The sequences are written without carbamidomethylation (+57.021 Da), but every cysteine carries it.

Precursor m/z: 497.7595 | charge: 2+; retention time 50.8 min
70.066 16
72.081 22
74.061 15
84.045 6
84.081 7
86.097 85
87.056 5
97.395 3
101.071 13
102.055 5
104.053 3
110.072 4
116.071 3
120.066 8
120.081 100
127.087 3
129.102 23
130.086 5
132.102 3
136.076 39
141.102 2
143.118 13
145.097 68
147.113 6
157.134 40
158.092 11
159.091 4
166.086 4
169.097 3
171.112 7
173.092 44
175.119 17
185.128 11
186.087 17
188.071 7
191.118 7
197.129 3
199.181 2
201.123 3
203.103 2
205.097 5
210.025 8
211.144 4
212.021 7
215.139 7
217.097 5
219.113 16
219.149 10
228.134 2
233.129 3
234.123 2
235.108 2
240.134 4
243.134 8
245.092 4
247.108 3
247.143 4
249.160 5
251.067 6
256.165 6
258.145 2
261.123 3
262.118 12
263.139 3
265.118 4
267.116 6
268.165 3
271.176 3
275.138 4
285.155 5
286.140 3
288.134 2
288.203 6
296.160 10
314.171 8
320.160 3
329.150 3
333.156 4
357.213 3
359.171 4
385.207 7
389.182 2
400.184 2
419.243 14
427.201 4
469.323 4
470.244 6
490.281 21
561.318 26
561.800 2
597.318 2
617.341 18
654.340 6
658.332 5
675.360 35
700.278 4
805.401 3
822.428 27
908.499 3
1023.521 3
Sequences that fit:
#1 TAFNAAMLR - 0.99
Formula: C43H71N13O12S
Matched intensity: 53%
Measured neutral mass: 993.504 Da
Stretches of unproven order: T1-A2
Annotated peaks: [(74.061, "a1+"), (86.097, "L/I immonium"), (87.056, "N immonium"), (104.053, "M immonium"), (120.081, "F immonium"), (145.097, "a2+"), (158.092, "y1-NH3+"), (173.092, "b2+"), (175.119, "y1+"), (186.087, "internal-NA"), (191.118, "internal-AF-CO"), (219.113, "internal-AF"), (234.123, "internal-FN-CO"), (262.118, "internal-FN"), (271.176, "y2-NH3+"), (288.203, "y2+"), (320.160, "b3+"), (333.156, "internal-AFN"), (419.243, "y3+"), (490.281, "y4+"), (561.318, "y5+"), (658.332, "y6-NH3+"), (675.360, "y6+"), (805.401, "y7-NH3+"), (822.428, "y7+")]

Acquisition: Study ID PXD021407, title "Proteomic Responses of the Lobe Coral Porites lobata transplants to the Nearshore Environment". Source species: Porites lobata. Reciprocal transplant experiment with lobe coral colonies from a polluted nearshore site and a less polluted offshore site, testing whether the populations are locally adapted. Fragments of three colonies per population were back- or cross-transplanted for 30 days (4 origin-by-site treatments) and the coral host proteome was compared. Protease for the digest: trypsin. These are HCD spectra acquired on Q Exactive.